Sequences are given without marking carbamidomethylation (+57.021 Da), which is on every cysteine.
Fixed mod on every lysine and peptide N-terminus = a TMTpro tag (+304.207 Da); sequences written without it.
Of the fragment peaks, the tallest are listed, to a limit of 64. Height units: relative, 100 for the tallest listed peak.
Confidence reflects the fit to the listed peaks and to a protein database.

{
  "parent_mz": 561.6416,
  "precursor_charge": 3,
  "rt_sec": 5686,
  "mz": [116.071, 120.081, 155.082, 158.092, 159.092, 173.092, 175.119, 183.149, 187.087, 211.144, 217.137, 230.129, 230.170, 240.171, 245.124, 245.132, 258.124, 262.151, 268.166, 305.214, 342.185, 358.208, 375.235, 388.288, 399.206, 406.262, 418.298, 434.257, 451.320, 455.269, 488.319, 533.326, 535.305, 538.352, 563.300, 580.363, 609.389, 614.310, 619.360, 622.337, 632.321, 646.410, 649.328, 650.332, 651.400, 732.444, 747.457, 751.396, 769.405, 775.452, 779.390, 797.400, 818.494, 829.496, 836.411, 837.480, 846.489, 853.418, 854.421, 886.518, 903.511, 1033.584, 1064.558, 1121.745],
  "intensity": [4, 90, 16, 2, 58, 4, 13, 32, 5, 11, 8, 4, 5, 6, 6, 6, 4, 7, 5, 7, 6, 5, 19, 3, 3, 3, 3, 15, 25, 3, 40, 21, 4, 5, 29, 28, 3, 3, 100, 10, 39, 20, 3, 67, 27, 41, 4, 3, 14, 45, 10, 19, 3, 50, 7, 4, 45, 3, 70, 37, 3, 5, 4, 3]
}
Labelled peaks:
- 175.119: y1 +R
- 262.151: y2 +S
- 375.235: y3 +I
- 488.319: y4 +I
- 619.360: y5 +M
- 732.444: y6 +I
- 829.496: y7 +P
- 886.518: y8 +G
- 1033.584: y9 +F
- 434.257: b1 +E
- 563.300: b2 +E
- 650.332: b3 +S
- 797.400: b4 +F
- 854.421: b5 +G
- 1064.558: b7 +PI
- 158.092: y1-NH3
- 245.124: y2-NH3
- 358.208: y3-NH3
- 632.321: b3-H2O
- 779.390: b4-H2O
- 836.411: b5-H2O
- 406.262: a1
- 535.305: a2
- 622.337: a3
- 769.405: a4
- 155.082: internal GP
- 183.149: internal PI-CO
- 211.144: internal PI
- 217.137: internal IM-CO
- 245.132: internal IM
- 268.166: internal GPI
- 342.185: internal PIM
- 399.206: internal GPIM
- 455.269: internal PIMI
- 120.081: Imm-F
- 305.214: intact tag
Proposed peptide: EESFGPIMIISR
P(correct): 0.99
Competing matches: none
Modifications: only the fixed ones; Chemical formula: C69[13C]7H124N16[15N]2O22S; Calculated monoisotopic mass: 1681.9034 Da; Mass error: -0.2 ppm; Bonds covered: 11 of 11; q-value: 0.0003; Stretches of unproven order: none

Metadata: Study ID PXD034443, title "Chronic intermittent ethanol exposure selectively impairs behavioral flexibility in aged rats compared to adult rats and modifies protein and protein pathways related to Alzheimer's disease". The sample under study is from Rattus norvegicus. Proteins were cut into peptides with trypsin. The experiment used Q Exactive HF as its mass spectrometer.